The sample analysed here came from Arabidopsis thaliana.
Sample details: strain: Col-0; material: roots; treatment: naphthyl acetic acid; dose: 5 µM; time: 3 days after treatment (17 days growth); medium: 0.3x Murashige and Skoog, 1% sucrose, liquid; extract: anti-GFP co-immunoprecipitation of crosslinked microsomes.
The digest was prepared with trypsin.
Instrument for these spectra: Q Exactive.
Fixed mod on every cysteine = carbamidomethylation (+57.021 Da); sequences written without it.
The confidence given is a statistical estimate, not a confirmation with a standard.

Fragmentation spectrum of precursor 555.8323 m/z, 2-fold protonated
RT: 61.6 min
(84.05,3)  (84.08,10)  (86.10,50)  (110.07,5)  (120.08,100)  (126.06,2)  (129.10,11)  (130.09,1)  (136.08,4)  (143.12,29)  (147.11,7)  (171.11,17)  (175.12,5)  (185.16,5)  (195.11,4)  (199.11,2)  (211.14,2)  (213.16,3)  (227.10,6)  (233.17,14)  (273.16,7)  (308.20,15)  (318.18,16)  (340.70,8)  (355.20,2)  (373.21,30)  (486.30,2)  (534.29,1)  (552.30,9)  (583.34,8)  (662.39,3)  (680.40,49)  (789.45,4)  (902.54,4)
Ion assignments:
147.11: y(1)
373.21: y(3)
486.30: y(4)
583.34: y(5)
680.40: y(6)
340.70: y(6)^2
171.11: b(2)
318.18: b(3)
129.10: y(1)-H2O
130.09: y(1)-NH3
355.20: y(3)-H2O
662.39: y(6)-H2O
143.12: a(2)
195.11: internal-PP
199.11: internal-PE-CO
211.14: internal-IP
227.10: internal-PE
308.20: internal-IPP
534.29: internal-PPLPE
84.05: Imm-E-H2O
84.08: Imm-K-NH3
86.10: Imm-L/I
120.08: Imm-F
Plausible peptides:
1. GIFIPPLPEK	very strong, 99%
Precursor mass error: +1.4 ppm | Intensity explained: 86% | Backbone bonds with an ion: 7 of 9 | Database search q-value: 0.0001